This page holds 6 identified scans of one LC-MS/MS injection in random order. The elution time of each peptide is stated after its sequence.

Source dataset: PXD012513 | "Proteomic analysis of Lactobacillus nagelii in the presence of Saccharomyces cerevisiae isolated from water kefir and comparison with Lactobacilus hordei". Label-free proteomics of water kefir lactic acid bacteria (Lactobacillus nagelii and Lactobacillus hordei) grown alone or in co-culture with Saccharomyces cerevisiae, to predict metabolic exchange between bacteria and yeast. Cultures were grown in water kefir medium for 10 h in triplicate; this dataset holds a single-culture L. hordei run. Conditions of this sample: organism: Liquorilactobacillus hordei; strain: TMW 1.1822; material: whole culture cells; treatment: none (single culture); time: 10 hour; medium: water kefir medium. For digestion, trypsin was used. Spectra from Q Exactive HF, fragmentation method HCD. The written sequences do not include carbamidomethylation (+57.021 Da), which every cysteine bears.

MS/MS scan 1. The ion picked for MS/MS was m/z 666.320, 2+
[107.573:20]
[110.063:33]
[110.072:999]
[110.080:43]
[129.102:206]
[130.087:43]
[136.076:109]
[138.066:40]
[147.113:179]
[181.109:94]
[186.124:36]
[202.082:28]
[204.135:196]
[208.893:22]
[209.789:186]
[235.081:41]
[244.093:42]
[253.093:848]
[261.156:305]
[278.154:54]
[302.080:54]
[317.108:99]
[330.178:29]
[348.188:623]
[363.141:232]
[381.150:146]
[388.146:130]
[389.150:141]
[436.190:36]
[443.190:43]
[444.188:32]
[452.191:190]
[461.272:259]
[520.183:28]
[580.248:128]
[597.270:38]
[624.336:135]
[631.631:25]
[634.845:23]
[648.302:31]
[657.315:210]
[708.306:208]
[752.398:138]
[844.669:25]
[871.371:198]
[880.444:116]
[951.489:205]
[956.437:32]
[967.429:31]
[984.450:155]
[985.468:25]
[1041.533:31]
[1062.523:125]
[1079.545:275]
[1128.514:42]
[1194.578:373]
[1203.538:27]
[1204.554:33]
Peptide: HDQAQQYLSGGK
Probability: 99%
Other contenders: none close
Labelled peaks:
Imm-H	110.072
y1-H2O	129.102
y1-NH3	130.087
Imm-Y	136.076
y1	147.113
y2-H2O	186.124
SGG internal	202.082
y2	204.135
b2-H2O	235.081
DQ internal	244.093
b2	253.093
y3	261.156
y4-H2O	330.178
y4	348.188
b3-H2O	363.141
b3	381.150
b7^2	436.190
DQAQ internal	443.190
b4	452.191
y5	461.272
b5	580.248
y6	624.336
precursor-H2O^2	657.315
b6	708.306
y7	752.398
b7	871.371
y8	880.444
y9	951.489
b8-NH3	967.429
b8	984.450
y10-NH3	1062.523
y10	1079.545
b10	1128.514
y11	1194.578
tR = 33.8 min

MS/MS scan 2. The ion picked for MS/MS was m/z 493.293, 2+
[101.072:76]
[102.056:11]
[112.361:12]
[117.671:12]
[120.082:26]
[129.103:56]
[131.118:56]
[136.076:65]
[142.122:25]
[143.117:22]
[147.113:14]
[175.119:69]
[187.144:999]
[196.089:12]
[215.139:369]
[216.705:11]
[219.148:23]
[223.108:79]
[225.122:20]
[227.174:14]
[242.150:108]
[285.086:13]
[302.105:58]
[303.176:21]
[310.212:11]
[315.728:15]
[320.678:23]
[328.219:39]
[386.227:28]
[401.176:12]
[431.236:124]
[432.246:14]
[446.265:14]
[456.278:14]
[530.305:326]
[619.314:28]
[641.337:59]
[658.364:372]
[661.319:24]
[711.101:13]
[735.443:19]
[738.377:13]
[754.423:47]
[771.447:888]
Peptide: TILQVQQR
Probability: 99%
Other contenders: none close
Labelled peaks:
Imm-Q	101.072
y1	175.119
a2	187.144
b2	215.139
IL internal	227.174
LQ internal	242.150
y2	303.176
b3-H2O	310.212
b3	328.219
y6^2	386.227
y3	431.236
b4	456.278
y4	530.305
y5-NH3	641.337
y5	658.364
y6-NH3	754.423
y6	771.447
tR = 45.1 min

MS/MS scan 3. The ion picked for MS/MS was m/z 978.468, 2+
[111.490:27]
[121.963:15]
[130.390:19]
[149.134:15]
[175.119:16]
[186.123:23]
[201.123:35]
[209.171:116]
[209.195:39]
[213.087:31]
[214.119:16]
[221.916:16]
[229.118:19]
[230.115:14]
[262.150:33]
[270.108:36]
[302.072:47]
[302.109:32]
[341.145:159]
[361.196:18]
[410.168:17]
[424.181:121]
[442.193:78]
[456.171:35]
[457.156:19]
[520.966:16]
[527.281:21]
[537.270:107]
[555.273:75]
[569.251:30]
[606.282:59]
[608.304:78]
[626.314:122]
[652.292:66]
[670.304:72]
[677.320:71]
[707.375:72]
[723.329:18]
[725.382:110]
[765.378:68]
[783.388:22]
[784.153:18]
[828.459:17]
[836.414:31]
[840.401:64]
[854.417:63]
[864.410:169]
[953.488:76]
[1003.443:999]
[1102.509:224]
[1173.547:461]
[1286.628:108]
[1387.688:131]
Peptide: DIPDGATIAVPNDATNESR
Probability: 99%
Other contenders: none close
Labelled peaks:
y1	175.119
a2	201.123
PD internal	213.087
b2	229.118
GAT internal	230.115
y2	262.150
PDG internal	270.108
PDGA internal	341.145
PDGAT internal	442.193
PDGATI internal	555.273
b6	569.251
y5	606.282
b7-H2O	652.292
b7	670.304
y6	677.320
b8-H2O	765.378
b8	783.388
b9-H2O	836.414
b9	854.417
y17^2	864.410
b10	953.488
y9	1003.443
y10	1102.509
y11	1173.547
y12	1286.628
y13	1387.688
tR = 67.6 min

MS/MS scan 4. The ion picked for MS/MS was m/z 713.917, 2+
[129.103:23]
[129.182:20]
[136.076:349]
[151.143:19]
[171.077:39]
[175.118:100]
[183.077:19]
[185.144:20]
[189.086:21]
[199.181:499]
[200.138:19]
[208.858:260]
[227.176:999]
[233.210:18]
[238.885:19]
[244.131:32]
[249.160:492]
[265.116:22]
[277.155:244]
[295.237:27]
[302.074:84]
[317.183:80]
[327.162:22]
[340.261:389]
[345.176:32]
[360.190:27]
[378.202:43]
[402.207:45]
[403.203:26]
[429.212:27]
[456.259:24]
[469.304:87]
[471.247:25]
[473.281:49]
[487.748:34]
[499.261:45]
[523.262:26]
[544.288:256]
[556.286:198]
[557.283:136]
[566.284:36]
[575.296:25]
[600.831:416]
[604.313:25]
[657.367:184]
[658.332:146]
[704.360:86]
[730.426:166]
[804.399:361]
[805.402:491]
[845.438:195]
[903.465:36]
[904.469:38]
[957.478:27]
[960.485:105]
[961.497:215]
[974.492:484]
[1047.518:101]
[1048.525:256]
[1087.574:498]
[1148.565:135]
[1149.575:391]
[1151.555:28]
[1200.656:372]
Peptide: ILIIEDEKNLAR
Probability: 99%
Other contenders: none close
Labelled peaks:
y1	175.118
a2	199.181
b2	227.176
b3	340.261
y4-NH3	456.259
LIIE internal	469.304
IIED internal	471.247
y4	473.281
y8^2	487.748
y9^2	544.288
y10^2	600.831
y11^2	657.367
y6	730.426
y7	845.438
y8-NH3	957.478
y8	974.492
y9	1087.574
y10	1200.656
tR = 67.8 min

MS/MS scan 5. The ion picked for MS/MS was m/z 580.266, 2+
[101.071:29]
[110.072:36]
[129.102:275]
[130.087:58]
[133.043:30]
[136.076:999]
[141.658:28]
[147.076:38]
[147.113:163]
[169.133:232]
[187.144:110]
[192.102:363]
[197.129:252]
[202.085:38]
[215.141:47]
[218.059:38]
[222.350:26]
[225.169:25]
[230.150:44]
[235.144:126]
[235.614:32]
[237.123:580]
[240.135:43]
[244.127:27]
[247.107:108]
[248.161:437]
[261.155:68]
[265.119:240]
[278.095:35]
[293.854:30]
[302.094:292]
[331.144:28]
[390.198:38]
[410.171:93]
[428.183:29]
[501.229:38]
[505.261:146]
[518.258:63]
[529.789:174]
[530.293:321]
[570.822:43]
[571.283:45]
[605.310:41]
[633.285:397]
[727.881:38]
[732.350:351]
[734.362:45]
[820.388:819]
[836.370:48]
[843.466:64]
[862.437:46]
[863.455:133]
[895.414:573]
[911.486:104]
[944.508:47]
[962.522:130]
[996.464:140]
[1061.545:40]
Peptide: YTYVDQEGGK
Probability: 99%
Other contenders: none close
Labelled peaks:
Imm-Q	101.071
y1-H2O	129.102
y1-NH3	130.087
Imm-Y	136.076
y1	147.113
a2	237.123
y3-NH3	244.127
b2-H2O	247.107
y3	261.155
b2	265.119
y4	390.198
b3-H2O	410.171
b3	428.183
y5-NH3	501.229
y5	518.258
y6	633.285
y7	732.350
y8	895.414
y9	996.464
tR = 34.3 min

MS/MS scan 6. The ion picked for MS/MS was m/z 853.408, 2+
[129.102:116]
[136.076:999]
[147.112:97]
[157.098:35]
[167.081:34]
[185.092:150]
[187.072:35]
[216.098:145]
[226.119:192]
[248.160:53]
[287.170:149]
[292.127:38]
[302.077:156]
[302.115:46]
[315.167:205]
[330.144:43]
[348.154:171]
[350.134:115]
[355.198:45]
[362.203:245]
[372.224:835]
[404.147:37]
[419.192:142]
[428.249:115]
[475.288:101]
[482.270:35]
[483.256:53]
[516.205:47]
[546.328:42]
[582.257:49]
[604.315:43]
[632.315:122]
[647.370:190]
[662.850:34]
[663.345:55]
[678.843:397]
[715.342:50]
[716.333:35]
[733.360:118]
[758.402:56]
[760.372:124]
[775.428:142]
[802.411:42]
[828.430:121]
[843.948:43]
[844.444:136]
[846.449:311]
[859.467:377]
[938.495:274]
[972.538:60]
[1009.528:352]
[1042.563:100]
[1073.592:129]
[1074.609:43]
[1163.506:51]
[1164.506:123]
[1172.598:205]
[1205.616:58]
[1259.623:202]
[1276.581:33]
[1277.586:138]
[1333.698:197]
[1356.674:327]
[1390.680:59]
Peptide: ADYPSYAYQTAINTK
Probability: 99%
Other contenders: none close
Labelled peaks:
y1-H2O	129.102
Imm-Y	136.076
y1	147.112
PS-CO internal	157.098
PS-H2O internal	167.081
PS internal	185.092
b2	187.072
y2	248.160
YQ internal	292.127
YPS-H2O internal	330.144
YPS internal	348.154
b3	350.134
y3	362.203
PSYA internal	419.192
y4	475.288
b5-H2O	516.205
y5	546.328
PSYAY internal	582.257
y6	647.370
y12^2	678.843
y7-NH3	758.402
y13^2	760.372
y7	775.428
y8	938.495
y9	1009.528
y10	1172.598
y11	1259.623
y12	1356.674
Further peaks fit a co-eluting peptide: TGGVILCNADNLEEAK, charge 2, m/z 852.42; its peaks: b3 216.098, b4 315.167, b5 428.249, y10 1163.506, y11 1276.581
tR = 68.5 min